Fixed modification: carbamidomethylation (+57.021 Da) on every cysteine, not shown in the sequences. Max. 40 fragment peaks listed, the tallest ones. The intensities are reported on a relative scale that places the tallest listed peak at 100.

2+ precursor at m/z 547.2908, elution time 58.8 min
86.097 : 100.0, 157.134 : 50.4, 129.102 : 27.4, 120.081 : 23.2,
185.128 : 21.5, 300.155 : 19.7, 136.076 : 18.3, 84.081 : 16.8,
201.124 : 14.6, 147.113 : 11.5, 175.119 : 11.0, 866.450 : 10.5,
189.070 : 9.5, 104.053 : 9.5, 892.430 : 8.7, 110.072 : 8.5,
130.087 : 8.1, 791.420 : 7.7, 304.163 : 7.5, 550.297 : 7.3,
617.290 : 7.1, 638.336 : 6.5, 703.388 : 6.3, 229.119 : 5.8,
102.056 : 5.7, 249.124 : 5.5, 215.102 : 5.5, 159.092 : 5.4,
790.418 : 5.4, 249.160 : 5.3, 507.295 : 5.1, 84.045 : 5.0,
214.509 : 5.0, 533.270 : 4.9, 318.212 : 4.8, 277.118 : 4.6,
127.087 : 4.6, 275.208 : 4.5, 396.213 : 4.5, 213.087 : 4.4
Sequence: ALDLMTMK(+43.01)K
ID confidence: 70%
Runners-up: another sequence or form, probability 30%
Identified fragments:
86.097 : 100.0 = imm(L/I), 157.134 : 50.4 = a2, 129.102 : 27.4 = y1-18, 120.081 : 23.2 = ?,
185.128 : 21.5 = b2, 300.155 : 19.7 = b3, 136.076 : 18.3 = ?, 84.081 : 16.8 = imm(K-17),
201.124 : 14.6 = internal LD-28, 147.113 : 11.5 = y1, 175.119 : 11.0 = ?, 866.450 : 10.5 = ?,
189.070 : 9.5 = ?, 104.053 : 9.5 = imm(M), 892.430 : 8.7 = y7-17, 110.072 : 8.5 = ?,
130.087 : 8.1 = y1-17, 791.420 : 7.7 = ?, 304.163 : 7.5 = ?, 550.297 : 7.3 = y4,
617.290 : 7.1 = ?, 638.336 : 6.5 = ?, 703.388 : 6.3 = ?, 229.119 : 5.8 = internal LD,
102.056 : 5.7 = ?, 249.124 : 5.5 = ?, 215.102 : 5.5 = ?, 159.092 : 5.4 = ?,
790.418 : 5.4 = ?, 249.160 : 5.3 = ?, 507.295 : 5.1 = ?, 84.045 : 5.0 = ?,
214.509 : 5.0 = ?, 533.270 : 4.9 = y4-17, 318.212 : 4.8 = y2, 277.118 : 4.6 = ?,
127.087 : 4.6 = ?, 275.208 : 4.5 = ?, 396.213 : 4.5 = ?, 213.087 : 4.4 = ?

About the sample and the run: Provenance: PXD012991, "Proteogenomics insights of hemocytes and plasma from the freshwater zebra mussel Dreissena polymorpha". The sample under study is from Dreissena polymorpha. Digested with trypsin. Data were collected on Q Exactive.